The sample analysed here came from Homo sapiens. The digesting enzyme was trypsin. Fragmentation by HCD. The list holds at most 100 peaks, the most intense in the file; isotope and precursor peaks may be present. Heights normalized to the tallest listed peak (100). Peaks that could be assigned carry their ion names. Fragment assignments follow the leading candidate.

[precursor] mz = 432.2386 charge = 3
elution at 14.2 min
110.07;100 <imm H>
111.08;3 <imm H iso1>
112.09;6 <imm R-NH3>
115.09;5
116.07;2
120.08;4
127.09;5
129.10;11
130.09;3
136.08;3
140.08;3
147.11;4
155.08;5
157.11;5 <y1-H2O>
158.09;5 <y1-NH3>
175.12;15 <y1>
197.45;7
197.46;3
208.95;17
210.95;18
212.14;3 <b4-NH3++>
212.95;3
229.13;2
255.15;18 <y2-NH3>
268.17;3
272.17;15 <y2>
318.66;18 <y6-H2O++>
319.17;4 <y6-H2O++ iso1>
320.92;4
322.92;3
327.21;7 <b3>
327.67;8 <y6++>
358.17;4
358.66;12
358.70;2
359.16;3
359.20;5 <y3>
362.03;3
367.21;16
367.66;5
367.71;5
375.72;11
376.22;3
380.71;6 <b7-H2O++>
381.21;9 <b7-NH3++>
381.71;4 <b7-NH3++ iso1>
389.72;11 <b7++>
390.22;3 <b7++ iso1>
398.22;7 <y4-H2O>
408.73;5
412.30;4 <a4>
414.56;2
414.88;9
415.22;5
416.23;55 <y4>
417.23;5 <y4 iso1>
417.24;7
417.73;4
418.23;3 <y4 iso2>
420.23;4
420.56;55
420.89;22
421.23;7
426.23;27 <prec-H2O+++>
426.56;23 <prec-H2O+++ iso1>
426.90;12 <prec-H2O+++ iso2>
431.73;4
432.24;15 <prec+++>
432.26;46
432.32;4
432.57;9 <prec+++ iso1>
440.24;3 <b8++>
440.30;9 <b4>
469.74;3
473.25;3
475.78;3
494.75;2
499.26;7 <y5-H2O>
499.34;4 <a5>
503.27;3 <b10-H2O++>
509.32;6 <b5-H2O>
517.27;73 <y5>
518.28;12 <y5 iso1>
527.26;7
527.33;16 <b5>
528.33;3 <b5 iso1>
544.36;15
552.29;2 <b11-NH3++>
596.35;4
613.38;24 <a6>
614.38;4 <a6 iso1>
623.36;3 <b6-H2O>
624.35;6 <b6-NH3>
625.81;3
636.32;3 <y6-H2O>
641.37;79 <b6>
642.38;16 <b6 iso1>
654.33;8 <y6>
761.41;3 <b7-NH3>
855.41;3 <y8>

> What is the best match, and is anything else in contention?
RGLLSNHTGSPR
Reliability: almost certain, 99%
Lower-ranked matches: none found

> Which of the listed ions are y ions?
y1, y2, y3, y4, y5, y6 and y8.

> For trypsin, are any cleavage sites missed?
1 missed: after R1.